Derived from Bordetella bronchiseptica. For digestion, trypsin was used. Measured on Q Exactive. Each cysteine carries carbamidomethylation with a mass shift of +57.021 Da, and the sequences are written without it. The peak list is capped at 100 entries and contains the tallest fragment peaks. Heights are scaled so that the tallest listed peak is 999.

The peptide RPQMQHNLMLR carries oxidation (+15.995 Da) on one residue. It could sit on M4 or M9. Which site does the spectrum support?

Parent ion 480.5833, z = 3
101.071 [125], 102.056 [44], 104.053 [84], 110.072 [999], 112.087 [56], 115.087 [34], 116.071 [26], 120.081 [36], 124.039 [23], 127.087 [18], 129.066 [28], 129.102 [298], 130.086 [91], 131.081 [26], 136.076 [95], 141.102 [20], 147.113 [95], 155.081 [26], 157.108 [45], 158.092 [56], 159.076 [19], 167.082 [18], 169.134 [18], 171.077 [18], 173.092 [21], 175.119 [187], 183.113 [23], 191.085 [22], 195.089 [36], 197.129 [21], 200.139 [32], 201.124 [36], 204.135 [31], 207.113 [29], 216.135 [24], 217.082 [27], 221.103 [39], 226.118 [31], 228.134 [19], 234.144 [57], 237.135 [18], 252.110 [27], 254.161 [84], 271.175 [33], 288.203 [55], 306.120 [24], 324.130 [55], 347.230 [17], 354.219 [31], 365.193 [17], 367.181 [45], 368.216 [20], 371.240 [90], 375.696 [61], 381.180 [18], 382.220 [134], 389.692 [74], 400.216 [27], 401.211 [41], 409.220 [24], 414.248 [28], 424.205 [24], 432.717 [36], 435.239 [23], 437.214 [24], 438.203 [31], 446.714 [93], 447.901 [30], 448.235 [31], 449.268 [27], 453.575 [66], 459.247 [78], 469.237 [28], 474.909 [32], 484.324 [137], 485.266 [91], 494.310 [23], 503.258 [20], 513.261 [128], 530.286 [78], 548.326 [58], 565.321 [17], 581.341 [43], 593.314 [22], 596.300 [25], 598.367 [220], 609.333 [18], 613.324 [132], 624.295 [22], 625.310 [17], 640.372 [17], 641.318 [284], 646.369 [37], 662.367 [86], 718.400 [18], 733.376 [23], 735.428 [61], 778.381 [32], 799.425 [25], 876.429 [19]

Agreement with b7^2 at 446.714, b4 at 513.261 and b5 at 641.318 is found for M9 but not for M4. The modification lies on M9, hence RPQMQHNLM(+15.99)LR.

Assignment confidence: 99%
Interpreted peaks:
Q immonium	101.071
M immonium	104.053
H immonium	110.072
R-NH3 immonium	112.087
y1-H2O	157.108
y1-NH3	158.092
y1	175.119
internal NL-CO	200.139
internal PQ	226.118
internal NL	228.134
b2-NH3	237.135
internal HN	252.110
b2	254.161
y2-NH3	271.175
y2	288.203
b3-NH3	365.193
y6-CH4SO^2	368.216
y3-CH4SO	371.240
b6-NH3^2	381.180
b3	382.220
b6^2	389.692
y6^2	400.216
y3	435.239
b7-NH3^2	438.203
b7^2	446.714
precursor-CH4SO^3	459.247
precursor-NH3^3	474.909
y4-CH4SO	484.324
a4	485.266
b8^2	503.258
b4	513.261
y4	548.326
y5-CH4SO	598.367
a5	613.324
b5-NH3	624.295
b5	641.318
y5	662.367
y6-CH4SO	735.428
b6	778.381
y6	799.425
Further peaks fit a co-eluting peptide: HGEIKGDEVELSK, 3+, precursor 480.92. Ions: y1 147.113, b2 195.089, y2 234.144, b3 324.130, y3 347.230, b4 437.214, y8 876.429